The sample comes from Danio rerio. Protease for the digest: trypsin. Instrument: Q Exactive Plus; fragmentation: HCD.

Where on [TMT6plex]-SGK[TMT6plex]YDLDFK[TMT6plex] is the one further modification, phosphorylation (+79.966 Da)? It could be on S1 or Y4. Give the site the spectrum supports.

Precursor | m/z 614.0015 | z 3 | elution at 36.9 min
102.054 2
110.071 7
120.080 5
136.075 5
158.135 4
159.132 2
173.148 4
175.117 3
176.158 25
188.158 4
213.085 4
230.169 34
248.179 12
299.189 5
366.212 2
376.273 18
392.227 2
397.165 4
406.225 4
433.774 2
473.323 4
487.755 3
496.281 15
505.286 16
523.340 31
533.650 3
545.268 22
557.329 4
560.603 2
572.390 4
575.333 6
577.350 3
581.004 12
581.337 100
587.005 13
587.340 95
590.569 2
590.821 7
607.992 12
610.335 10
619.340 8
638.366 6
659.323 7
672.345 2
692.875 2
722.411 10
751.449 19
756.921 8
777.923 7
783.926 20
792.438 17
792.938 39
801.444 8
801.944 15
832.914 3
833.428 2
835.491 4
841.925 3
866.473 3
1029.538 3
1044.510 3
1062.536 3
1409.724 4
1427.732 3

The site is S1, that is, [TMT6plex]-S[Phospho]GK[TMT6plex]YDLDFK[TMT6plex]. Checked against b1 at 397.165, b3(2+) at 406.225 and y8(2+) at 722.411: S1 fits, no fit for Y4.

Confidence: near certain, 99%
What each peak is: 120.080 imm. F | 136.075 imm. Y | 230.169 cleaved tag | 376.273 y1 | 397.165 b1 | 406.225 b3(2+) | 487.755 b4(2+) | 496.281 b5-H3PO4(2+) | 523.340 y2 | 545.268 b5(2+) | 581.337 prec-H3PO4(3+) | 607.992 prec-H2O(3+) | 610.335 b7-H3PO4(2+) | 638.366 y3 | 659.323 b7(2+) | 722.411 y8(2+) | 751.449 y4 | 866.473 y5 | 1029.538 y6